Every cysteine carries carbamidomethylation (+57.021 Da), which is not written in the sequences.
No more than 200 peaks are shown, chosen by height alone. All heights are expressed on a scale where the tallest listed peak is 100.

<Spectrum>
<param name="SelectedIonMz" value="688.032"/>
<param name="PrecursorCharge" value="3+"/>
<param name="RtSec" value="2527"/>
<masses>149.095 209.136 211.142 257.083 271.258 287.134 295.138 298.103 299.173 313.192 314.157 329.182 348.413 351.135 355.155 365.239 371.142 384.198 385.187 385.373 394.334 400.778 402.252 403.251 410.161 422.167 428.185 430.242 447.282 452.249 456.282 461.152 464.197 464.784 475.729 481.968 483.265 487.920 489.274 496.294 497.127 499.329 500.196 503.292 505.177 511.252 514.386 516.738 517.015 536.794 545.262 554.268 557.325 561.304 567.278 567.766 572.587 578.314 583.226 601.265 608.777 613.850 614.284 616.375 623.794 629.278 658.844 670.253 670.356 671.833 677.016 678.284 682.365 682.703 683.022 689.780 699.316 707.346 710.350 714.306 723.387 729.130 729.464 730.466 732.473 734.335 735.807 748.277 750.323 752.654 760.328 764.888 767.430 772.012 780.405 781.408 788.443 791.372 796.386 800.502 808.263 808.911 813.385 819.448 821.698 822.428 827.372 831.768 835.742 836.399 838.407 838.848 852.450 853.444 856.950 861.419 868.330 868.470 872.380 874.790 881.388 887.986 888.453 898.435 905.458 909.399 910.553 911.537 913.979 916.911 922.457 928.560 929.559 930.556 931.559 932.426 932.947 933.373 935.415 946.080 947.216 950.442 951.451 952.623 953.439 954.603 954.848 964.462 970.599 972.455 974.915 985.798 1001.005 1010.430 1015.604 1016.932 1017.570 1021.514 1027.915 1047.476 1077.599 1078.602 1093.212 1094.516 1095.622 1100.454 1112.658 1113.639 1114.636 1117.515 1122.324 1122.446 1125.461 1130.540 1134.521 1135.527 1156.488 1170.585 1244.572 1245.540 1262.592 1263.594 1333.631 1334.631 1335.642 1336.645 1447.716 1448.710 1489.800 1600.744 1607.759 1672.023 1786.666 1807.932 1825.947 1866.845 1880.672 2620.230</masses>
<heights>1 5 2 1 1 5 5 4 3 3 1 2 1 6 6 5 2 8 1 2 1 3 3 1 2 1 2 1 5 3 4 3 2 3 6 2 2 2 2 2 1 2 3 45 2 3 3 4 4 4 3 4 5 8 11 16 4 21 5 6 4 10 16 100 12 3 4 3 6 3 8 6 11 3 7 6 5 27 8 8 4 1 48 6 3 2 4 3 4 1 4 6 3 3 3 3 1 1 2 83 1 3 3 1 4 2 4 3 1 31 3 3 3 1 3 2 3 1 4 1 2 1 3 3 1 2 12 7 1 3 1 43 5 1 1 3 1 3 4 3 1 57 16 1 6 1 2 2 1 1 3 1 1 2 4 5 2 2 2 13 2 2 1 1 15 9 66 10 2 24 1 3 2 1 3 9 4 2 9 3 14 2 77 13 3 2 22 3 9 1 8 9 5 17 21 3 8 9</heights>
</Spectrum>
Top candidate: HVPLMEENPSQAILTNIR
Assignment confidence: 0.99
Alternative assignments: none in contention
Mods: none
Monoisotopic mass: 2061.0677 Da
Intensity explained: 62%
Cleavages seen: 12 of 17
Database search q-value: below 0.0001
Taxon: Flavobacterium johnsoniae
Neutral mass: 2061.074 Da
Residues the ladder does not order: H1-V2, P3-M5, N16-R18
What each peak is: 209.14 (a(2)) | 287.13 (int SQA) | 329.18 (int LTN) | 365.24 (y(6)^2) | 402.25 (y(3)) | 464.78 (y(8)^2) | 475.73 (b(8)^2) | 503.29 (y(4)) | 567.77 (b(10)^2) | 578.31 (b(5)) | 613.85 (y(11)^2) | 616.38 (y(5)) | 682.37 (precursor-NH3^3) | 682.70 (precursor-NH3^3 M+1) | 707.35 (b(6)) | 729.46 (y(6)) | 730.47 (y(6) M+1) | 780.41 (b(14)^2) | 800.50 (y(7)) | 836.40 (b(7)) | 910.55 (y(8)-H2O) | 911.54 (y(8)-NH3) | 928.56 (y(8)) | 929.56 (y(8) M+1) | 930.56 (y(8) M+2) | 931.56 (y(8) M+3) | 932.43 (b(8)-H2O) | 950.44 (b(8)) | 951.45 (b(8) M+1) | 1015.60 (y(9)) | 1047.48 (b(9)) | 1095.62 (y(10)-NH3) | 1112.66 (y(10)) | 1117.52 (b(10)-NH3) | 1134.52 (b(10)) | 1244.57 (b(11)-H2O) | 1245.54 (b(11)-NH3) | 1262.59 (b(11)) | 1263.59 (b(11) M+1) | 1333.63 (b(12)) | 1334.63 (b(12) M+1) | 1335.64 (b(12) M+2) | 1336.65 (b(12) M+3) | 1807.93 (y(16)-H2O) | 1825.95 (y(16))

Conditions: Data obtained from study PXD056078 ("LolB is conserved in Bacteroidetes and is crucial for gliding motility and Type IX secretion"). Derived from Flavobacterium johnsoniae. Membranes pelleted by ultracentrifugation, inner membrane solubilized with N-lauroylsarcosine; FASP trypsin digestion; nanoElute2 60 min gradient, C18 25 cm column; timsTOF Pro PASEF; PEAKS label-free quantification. Cleaved with trypsin. The experiment used timsTOF Pro as its mass spectrometer.